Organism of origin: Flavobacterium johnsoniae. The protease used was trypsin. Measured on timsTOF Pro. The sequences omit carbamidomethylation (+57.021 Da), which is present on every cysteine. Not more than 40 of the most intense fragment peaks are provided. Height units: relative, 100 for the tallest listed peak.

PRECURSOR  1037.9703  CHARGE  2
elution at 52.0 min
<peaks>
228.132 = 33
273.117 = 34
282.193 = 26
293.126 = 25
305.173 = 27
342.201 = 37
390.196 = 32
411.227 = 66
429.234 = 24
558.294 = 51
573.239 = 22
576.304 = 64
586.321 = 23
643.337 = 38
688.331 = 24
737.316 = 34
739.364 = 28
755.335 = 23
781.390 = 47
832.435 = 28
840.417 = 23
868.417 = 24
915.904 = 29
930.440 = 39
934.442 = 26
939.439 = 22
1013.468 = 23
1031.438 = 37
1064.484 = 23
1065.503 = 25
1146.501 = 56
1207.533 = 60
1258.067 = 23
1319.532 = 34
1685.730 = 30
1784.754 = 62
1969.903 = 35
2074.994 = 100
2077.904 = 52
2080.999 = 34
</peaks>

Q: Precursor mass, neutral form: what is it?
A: It is 2073.926 Da, since (m/z − 1.00728) × 2 gives that value.

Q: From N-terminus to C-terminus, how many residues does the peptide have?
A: It has 19 residues.

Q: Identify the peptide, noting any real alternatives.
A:
* DLLSFYEYDGDNGPVVQGS - 0.99

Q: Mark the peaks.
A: internal-VQ 228.132 | y3-H2O 273.117 | b3 342.201 | y4 390.196 | b4-H2O 411.227 | b4 429.234 | b5-H2O 558.294 | b5 576.304 | y6 586.321 | y7 643.337 | b6 739.364 | a7 840.417 | b7 868.417 | b8-H2O 1013.468 | b9 1146.501 | y12 1207.533 | y13-NH3 1319.532 | b15 1685.730 | b18 1969.903

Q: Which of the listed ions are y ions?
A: y4, y6, y7 and y12.

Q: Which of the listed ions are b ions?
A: b3, b4, b5, b6, b7, b9, b15 and b18.

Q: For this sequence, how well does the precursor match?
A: Calc. m/z 1037.9656, error +4.5 ppm.